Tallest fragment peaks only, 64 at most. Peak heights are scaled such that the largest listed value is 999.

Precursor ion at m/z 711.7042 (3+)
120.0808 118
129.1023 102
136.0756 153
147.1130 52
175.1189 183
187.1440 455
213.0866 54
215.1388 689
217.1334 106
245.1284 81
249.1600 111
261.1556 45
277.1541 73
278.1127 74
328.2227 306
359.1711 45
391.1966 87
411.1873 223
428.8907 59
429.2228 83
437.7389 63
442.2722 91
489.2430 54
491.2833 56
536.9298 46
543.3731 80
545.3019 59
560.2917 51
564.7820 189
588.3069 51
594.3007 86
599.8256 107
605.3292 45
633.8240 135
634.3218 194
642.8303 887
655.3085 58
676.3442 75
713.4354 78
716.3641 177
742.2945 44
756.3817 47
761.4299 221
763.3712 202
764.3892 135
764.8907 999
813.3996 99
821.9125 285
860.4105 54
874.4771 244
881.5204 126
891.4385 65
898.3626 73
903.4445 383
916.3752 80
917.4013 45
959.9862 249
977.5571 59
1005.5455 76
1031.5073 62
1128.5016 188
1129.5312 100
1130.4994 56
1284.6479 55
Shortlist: {"TLLYNPFPPTN[Deamidated]ESDVIRR": 0.99}
Modifications: deamidation on N11
Formula: C96H149N25O30
Monoisotopic mass: 2132.0902 Da
Error: +0.3 ppm
Explained intensity: 72%
Bond coverage: 10 of 17
Measured neutral mass: 2132.091 Da
Fragment assignments: y1 at 175.12, y4 at 543.37, y7 at 874.48, y7^2 at 437.74, y10^2 at 594.30, y11 at 1284.65, y11^2 at 642.83, y12^2 at 716.36, y13^2 at 764.89, y14^2 at 821.91, y15^2 at 903.44, y16^2 at 959.99, b2 at 215.14, b3 at 328.22, b4 at 491.28, b5 at 605.33, y7-NH3^2 at 429.22, y11-H2O^2 at 633.82, y11-NH3^2 at 634.32, y13-NH3^2 at 756.38, y14-NH3^2 at 813.40, b5-NH3 at 588.31, a2 at 187.14, int. PF-CO at 217.13, int. PF at 245.13, int. LY-CO at 249.16, int. LY at 277.15, int. YN at 278.11, int. NPF at 359.17, int. LYN at 391.20, int. PPTN[Deamidated] at 411.19, int. PFPPTN[Deamidated] at 655.31, immonium F at 120.08, immonium Y at 136.08

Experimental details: Source species: Homo sapiens. The digestion used trypsin. Spectra were acquired by HCD fragmentation.